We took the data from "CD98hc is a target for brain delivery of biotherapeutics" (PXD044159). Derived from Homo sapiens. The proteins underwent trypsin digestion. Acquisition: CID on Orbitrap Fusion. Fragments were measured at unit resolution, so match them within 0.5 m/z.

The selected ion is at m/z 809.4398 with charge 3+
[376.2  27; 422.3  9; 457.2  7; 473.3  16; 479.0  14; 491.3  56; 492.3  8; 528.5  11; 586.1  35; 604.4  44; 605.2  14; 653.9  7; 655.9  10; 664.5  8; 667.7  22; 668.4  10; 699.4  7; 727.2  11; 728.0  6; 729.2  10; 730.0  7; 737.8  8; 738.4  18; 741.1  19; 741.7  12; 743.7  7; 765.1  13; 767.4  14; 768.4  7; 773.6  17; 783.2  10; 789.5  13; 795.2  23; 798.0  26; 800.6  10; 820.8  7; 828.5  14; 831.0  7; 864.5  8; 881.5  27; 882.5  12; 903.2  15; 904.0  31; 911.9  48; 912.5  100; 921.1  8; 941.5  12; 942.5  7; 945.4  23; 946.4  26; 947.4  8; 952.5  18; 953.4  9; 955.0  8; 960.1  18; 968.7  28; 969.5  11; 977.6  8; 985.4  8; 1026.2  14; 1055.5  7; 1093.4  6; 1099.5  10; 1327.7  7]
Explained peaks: y1 +K[TMT6plex] 376.2 | y2 +D 491.3 | y3 +I 604.4 | y4 +Y 767.4 | y5 +N 881.5 | y6 +A 952.5 | y7 +F 1099.5 | y10^2 +NDR[Deamidated] 743.7 | b4 699.4 | b5 +E 828.5 | b6 +L 941.5 | b7 +N 1055.5 | b8^2 +D 586.1 | b9 +R[Deamidated] 1327.7 | b9^2 664.5 | b10^2 +F 738.4 | b11^2 +A 773.6 | b13^2 +NY 911.9 | b14^2 +I 968.7 | b15^2 +D 1026.2 | y2-H2O 473.3 | y2 isotope 492.3 | y3 isotope 605.2 | y4 isotope 768.4 | y5 isotope 882.5 | b6 isotope 942.5 | y6 isotope 953.4
Shortlist:
1. [TMT6plex]-VELQELNDR[Deamidated]FANYIDK[TMT6plex] | probable
Mods: a TMT 6/10/11-plex tag on the N-terminus, citrullination on R9 and a TMT 6/10/11-plex tag on K16; Error: +3.3 ppm; Bonds covered: 12 of 15; From protein: Vimentin (VIM, P08670); Location: 105-120; Species: Homo sapiens; Observed mass: 2425.298 Da; Residues the ladder does not order: V1-Q4